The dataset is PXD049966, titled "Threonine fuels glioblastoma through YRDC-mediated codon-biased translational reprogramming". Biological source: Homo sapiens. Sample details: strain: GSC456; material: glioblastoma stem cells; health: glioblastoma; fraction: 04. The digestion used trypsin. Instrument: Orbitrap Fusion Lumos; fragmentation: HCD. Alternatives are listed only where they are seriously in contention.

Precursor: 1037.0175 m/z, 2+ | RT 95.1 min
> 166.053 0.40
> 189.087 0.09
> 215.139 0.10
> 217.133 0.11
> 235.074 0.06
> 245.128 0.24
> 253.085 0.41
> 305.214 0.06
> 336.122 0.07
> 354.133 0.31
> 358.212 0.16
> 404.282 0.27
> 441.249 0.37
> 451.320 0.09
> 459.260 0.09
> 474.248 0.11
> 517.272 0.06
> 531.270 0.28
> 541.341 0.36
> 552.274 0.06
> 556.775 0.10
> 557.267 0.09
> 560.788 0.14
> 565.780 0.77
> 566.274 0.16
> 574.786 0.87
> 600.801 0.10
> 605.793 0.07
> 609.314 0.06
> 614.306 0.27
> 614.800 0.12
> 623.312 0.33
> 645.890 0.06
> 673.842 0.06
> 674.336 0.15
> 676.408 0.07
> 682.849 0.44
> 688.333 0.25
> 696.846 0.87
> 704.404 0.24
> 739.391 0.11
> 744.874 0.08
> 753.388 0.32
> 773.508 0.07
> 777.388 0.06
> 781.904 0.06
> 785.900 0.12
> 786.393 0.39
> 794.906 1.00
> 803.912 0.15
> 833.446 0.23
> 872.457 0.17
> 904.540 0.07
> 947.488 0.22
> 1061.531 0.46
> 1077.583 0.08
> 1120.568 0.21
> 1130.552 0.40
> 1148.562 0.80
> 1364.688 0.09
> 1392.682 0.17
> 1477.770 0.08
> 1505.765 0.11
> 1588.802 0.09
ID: (tmtpro)-VHYENNSPFLTITSM(ox) [99%]
Formula: C86[13C]7H142N20[15N]2O29S; Calculated monoisotopic mass: 2072.0209 Da; Precursor mass error: -0.2 ppm; Bonds covered: 14 of 14; Termini: one end was not made by the enzyme; Order not fixed by the main ion series: none
Interpreted peaks: y1 (166.053), y2-CH4SO (189.087), int. LT (215.139), int. PF-CO (217.133), y2-H2O (235.074), int. PF (245.128), y2 (253.085), tag ion (305.214), y3-H2O (336.122), y3 (354.133), int. PFL (358.212), b1 (404.282), int. PFLT (459.260), b2 (541.341), b7-H2O++ (565.780), b7-NH3++ (566.274), b7++ (574.786), b8-H2O++ (614.306), b8-NH3++ (614.800), b8++ (623.312), a3 (676.408), b9-NH3++ (688.333), b9++ (696.846), b3 (704.404), b10-NH3++ (744.874), b10++ (753.388), b11-H2O++ (794.906), b11++ (803.912), b4 (833.446), b5 (947.488), b6 (1061.531), a7 (1120.568), b7-H2O (1130.552), b7 (1148.562), a9 (1364.688), b9 (1392.682), a10 (1477.770), b10 (1505.765), b11-H2O (1588.802)